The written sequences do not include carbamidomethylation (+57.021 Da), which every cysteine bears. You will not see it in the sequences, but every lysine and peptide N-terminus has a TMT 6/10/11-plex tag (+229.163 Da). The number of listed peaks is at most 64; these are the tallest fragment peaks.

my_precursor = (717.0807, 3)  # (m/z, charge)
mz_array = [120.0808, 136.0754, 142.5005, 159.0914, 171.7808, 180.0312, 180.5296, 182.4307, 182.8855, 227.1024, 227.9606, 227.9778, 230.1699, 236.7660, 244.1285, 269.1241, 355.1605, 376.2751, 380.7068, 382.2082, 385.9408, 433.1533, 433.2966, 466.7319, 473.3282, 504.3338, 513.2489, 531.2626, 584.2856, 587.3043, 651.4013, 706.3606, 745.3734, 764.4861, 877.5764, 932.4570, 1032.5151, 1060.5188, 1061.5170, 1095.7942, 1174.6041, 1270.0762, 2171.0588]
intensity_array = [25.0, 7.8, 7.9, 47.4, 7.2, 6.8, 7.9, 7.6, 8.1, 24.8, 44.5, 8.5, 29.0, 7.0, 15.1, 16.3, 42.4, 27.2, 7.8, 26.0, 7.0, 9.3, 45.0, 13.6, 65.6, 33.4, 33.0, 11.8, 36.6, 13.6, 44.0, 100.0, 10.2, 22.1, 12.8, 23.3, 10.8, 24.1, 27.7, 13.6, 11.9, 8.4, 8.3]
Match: FEAEPEQLVLIFAGK [99%]
Molecular formula: C96[13C]8H163N19[15N]2O27
Calculated monoisotopic mass: 2148.2236 Da
Explained intensity: 49%
Bond coverage: 9 of 14
Source protein: Ubiquilin-like protein (Ubqn, Q9VWD9)
Organism: Drosophila melanogaster
Neutral mass: 2148.220 Da
Order taken from the database: F1-E4, P5-E6, L8-V9
Marked peaks: imm(F) = 120.08, tag ion = 230.17, internal PEQ = 355.16, y1 = 376.28, y2 = 433.30, y3 = 504.33, y4 = 651.40, b4 = 706.36, y5 = 764.49, y6 = 877.58, b6 = 932.46, a7 = 1032.52, b7 = 1060.52, b7 13C = 1061.52

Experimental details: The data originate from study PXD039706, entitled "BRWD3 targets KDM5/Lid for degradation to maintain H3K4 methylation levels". Taxonomy: Drosophila melanogaster. The sample: material: embryos; time: 18-24 h after egg laying; extract: anti-HA immunoprecipitation; mixed conditions: BRWD3-HA IP and Oregon-R control IP, 3 replicates each. Proteolytic enzyme: trypsin. Data were collected with HCD fragmentation on Orbitrap Fusion.